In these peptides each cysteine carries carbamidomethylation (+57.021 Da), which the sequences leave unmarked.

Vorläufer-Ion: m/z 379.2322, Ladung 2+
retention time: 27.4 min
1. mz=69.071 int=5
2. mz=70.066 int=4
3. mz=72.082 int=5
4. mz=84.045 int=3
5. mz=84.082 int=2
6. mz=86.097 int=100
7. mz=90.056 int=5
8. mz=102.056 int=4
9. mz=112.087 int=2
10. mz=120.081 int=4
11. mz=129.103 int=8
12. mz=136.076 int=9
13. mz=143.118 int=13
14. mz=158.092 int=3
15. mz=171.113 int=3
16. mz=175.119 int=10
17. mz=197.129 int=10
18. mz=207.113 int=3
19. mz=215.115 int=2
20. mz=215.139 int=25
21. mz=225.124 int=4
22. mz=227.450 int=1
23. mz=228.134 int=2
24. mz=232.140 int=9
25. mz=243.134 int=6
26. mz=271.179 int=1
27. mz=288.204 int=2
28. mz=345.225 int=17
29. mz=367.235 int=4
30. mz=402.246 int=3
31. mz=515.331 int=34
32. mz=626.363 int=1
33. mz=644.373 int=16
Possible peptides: {"ELGIIGR": 0.30, "LEGLGIR": 0.20, "LGELLGR": 0.10}
More than one peptide fits the precursor and some of the fragments.
Ions assigned, taking the likeliest candidate: imm E-H2O = 84.05 | imm L/I = 86.10 | a1 = 102.06 | imm R-NH3 = 112.09 | LG-CO internal = 143.12 | y1-NH3 = 158.09 | LG internal = 171.11 | y1 = 175.12 | y2-NH3 = 215.12 | a2 = 215.14 | b2-H2O = 225.12 | y2 = 232.14 | b2 = 243.13 | y3 = 345.23 | y5 = 515.33

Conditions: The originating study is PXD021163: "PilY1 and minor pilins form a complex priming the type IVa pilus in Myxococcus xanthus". This sample is of Myxococcus xanthus DK 1622 origin. Sample conditions: strain: DK1622 derivative. Peptides were produced with trypsin as the protease. The mass spectrometer was Q Exactive.